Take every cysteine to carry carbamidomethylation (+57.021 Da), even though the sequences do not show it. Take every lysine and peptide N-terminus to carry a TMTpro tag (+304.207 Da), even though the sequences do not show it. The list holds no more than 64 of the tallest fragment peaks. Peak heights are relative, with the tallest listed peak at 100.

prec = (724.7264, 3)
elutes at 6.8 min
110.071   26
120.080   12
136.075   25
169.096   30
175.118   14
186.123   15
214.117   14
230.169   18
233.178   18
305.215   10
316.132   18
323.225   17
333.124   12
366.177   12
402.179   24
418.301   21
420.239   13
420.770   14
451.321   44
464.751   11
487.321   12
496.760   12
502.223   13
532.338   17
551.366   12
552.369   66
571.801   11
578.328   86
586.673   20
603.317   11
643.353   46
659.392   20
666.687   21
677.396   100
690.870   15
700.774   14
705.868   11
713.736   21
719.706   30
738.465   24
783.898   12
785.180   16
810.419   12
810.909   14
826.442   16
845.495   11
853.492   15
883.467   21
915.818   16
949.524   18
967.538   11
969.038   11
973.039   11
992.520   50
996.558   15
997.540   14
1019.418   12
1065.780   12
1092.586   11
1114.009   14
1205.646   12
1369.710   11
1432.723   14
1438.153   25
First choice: LCVPAM[+15.9949]NVNDSVTK
ID confidence: near certain
Competing matches: none
Calculated monoisotopic mass: 2171.1576 Da; Precursor error: -0.1 ppm; Intensity explained: 41%; Bonds covered: 10 of 13; Measured neutral mass: 2171.157 Da
Identified fragments:
110.071   26 ?
120.080   12 ?
136.075   25 ?
169.096   30 ?
175.118   14 ?
186.123   15 ?
214.117   14 ?
230.169   18 ?
233.178   18 ?
305.215   10 cleaved tag
316.132   18 int(PAM[+15.9949])
323.225   17 ?
333.124   12 int(AM[+15.9949]N)
366.177   12 ?
402.179   24 ?
418.301   21 b1
420.239   13 ?
420.770   14 ?
451.321   44 y1
464.751   11 ?
487.321   12 ?
496.760   12 ?
502.223   13 ?
532.338   17 ?
551.366   12 ?
552.369   66 y2
571.801   11 ?
578.328   86 b2
586.673   20 ?
603.317   11 ?
643.353   46 ?
659.392   20 b3-H2O
666.687   21 ?
677.396   100 b3
690.870   15 y10-H2O++
700.774   14 ?
705.868   11 ?
713.736   21 ?
719.706   30 ?
738.465   24 y4
783.898   12 ?
785.180   16 ?
810.419   12 ?
810.909   14 ?
826.442   16 ?
845.495   11 b5
853.492   15 y5
883.467   21 ?
915.818   16 ?
949.524   18 y6-H2O
967.538   11 y6
969.038   11 ?
973.039   11 ?
992.520   50 b6
996.558   15 ?
997.540   14 ?
1019.418   12 ?
1065.780   12 ?
1092.586   11 ?
1114.009   14 ?
1205.646   12 b8
1369.710   11 ?
1432.723   14 ?
1438.153   25 ?

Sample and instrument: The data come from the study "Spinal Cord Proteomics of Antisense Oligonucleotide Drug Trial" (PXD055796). The sample was sourced from Homo sapiens. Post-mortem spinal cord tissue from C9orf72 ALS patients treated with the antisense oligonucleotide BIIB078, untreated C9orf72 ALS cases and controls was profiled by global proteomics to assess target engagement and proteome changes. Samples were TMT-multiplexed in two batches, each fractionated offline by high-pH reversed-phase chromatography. Recorded for this sample: run type: fraction series; material: spinal cord tissue; extract: high-pH reversed-phase peptide fraction; fraction: 23. Proteolytic enzyme: trypsin. Acquired on Orbitrap Astral with HCD.